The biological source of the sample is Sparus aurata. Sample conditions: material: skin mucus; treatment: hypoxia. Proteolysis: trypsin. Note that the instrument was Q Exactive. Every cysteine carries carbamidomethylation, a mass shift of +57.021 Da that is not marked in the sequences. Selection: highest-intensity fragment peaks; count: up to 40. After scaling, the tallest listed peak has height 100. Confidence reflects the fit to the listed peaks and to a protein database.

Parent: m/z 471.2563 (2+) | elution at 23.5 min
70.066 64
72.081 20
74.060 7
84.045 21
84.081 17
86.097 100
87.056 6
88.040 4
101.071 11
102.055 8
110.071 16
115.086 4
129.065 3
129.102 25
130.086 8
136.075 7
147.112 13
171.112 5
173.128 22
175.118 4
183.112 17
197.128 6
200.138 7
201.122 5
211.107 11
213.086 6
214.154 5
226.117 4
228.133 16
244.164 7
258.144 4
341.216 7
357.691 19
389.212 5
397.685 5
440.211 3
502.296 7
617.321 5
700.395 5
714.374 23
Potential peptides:
1. INPDLNQK, 99%
Modifications: none
Calculated mass: 940.4978 Da
Precursor mass error: +0.3 ppm
Intensity explained: 70%
Cleavages seen: 5 of 7
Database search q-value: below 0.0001
Organism: Sparus aurata
Order taken from the database: I1-N2, N6-Q7
Fragment assignments: 86.10 [imm L/I], 70.07 [imm P], 129.10 [y1-H2O], 714.37 [y6], 84.05 [imm Q-NH3], 357.69 [y6²⁺], 84.08 [imm K-NH3], 228.13 [b2], 147.11 [y1], 101.07 [imm Q], 211.11 [b2-NH3], 130.09 [y1-NH3], 502.30 [y4], 200.14 [a2], 87.06 [imm N], 213.09 [internal PD], 389.21 [y3], 617.32 [y5], 258.14 [y2-NH3], 88.04 [imm D], 440.21 [b4]